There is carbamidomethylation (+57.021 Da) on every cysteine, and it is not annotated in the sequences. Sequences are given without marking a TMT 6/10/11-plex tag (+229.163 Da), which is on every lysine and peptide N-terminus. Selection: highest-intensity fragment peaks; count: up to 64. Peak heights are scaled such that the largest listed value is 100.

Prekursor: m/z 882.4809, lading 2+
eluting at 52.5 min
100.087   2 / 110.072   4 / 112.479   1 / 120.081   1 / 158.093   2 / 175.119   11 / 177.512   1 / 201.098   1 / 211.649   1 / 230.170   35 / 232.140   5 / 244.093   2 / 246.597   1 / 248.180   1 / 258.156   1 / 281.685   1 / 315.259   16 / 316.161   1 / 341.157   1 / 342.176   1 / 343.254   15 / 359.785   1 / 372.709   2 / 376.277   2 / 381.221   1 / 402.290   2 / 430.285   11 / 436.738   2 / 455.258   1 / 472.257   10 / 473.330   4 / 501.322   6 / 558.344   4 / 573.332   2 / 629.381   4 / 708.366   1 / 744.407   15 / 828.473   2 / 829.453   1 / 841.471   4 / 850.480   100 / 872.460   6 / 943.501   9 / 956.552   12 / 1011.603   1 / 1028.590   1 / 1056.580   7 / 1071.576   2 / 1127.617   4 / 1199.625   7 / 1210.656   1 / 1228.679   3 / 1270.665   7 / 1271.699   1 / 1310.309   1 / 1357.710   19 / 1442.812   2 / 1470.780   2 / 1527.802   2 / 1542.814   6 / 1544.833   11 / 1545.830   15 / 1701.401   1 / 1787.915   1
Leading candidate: ISAGADQALATLTM[+15.9949]R [0.99]
Modified residues: oxidation on M14; Elemental formula: C71[13C]4H131N20[15N]O25S; Monoisotopic mass: 1762.9450 Da; Intensity explained: 75%; Cleavages seen: 13 of 14; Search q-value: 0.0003; Neutral mass: 1762.947 Da; Stretches of unproven order: L12-T13
Interpreted peaks: 175.119 = y1 | 708.366 = y6 | 343.254 = b1 | 430.285 = b2 | 501.322 = b3 | 558.344 = b4 | 629.381 = b5 | 744.407 = b6 | 872.460 = b7 | 943.501 = b8 | 1056.580 = b9 | 1127.617 = b10 | 1228.679 = b11 | 1442.812 = b13 | 158.093 = y1-NH3 | 258.156 = y2-CH4SO | 573.332 = y5-CH4SO | 956.552 = y9-CH4SO | 1071.576 = y10-CH4SO | 1270.665 = y13-CH4SO | 1357.710 = y14-CH4SO | 1210.656 = b11-H2O | 315.259 = a1 | 402.290 = a2 | 473.330 = a3 | 1028.590 = a9 | 850.480 = precursor-CH4SO++ | 244.093 = internal GAD | 230.170 = tag ion

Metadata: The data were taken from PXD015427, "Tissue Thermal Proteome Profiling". This sample is of Rattus norvegicus origin. The sample was digested using trypsin. Fragment spectra were generated by HCD and measured on Q Exactive.